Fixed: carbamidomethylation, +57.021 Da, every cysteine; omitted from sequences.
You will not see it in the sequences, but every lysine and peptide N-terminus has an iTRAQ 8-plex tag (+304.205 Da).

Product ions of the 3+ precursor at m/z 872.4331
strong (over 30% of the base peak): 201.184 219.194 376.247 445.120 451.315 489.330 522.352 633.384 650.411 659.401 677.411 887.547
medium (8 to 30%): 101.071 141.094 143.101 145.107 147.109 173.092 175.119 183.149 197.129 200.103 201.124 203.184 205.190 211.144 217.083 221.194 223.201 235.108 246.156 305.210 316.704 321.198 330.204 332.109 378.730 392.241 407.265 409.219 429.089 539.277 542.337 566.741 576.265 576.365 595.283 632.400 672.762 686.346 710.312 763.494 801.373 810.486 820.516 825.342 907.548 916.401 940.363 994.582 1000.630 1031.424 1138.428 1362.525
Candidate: AISTPIITAQLDM[+15.9949]DDDADYAR (prob. 0.99)
Monoisotopic mass: 2614.2739 Da; Error: +1.4 ppm; Share of listed intensity explained: 28%; Precursor neutral mass: 2614.277 Da
Peak assignments: 887.547 b6 | 677.411 b4 | 659.401 b4-18 | 376.247 b1 | 489.330 b2 | 409.219 y3 | 175.119 y1 | 595.283 y5 | 305.210 intact tag | 1000.630 b7 | 576.365 b3 | 710.312 y6 | 1138.428 y10-64 | 825.342 y7 | 101.071 imm Q | 246.156 y2 | 940.363 y8

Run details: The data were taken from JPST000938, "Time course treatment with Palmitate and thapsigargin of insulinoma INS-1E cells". organism=Rattus rattus. Sample conditions: material: INS-1E insulinoma cells; strain: INS-1E. The digestion used trypsin. Measured on LTQ Orbitrap Velos (HCD).